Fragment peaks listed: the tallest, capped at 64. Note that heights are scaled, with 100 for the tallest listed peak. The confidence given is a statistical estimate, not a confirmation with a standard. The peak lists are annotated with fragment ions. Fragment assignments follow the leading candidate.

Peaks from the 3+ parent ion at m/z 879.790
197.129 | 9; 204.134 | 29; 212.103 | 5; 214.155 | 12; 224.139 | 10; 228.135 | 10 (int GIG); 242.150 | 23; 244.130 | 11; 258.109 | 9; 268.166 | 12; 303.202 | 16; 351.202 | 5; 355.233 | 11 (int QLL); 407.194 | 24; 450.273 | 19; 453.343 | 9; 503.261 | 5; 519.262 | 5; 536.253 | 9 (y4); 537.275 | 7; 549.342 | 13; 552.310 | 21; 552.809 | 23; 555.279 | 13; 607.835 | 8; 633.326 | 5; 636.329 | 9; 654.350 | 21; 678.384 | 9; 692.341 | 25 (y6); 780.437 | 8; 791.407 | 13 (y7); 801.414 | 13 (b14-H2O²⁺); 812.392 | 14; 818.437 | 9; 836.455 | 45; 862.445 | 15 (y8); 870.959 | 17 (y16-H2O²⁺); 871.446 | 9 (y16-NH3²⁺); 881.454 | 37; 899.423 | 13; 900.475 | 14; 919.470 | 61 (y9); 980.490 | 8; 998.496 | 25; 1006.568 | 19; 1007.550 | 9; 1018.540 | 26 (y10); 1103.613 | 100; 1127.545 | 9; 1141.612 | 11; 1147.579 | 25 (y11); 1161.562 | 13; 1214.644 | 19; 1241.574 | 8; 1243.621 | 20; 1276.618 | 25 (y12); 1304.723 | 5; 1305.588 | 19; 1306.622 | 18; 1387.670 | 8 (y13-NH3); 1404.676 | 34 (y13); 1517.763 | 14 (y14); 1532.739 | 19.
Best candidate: [Acetyl]-HGIGMGKRQLLQEEVGAVGVETMR
Match probability: 90%
Next best: none
Intensity explained: 29%
Bonds covered: 10 of 23
Observed mass: 2636.348 Da
Residues the ladder does not order: H1-L10, G19-V20, E21-R24

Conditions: Sample organism: Homo sapiens. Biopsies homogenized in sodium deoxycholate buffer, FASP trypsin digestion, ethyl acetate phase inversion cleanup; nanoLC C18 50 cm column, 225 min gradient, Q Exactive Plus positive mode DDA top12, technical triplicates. Sample details: material: colon mucosa biopsy (sigmoid); clinical group: healthy control; method: nanoLC C18, Q Exactive Plus, positive DDA, label-free. Frag. method: HCD.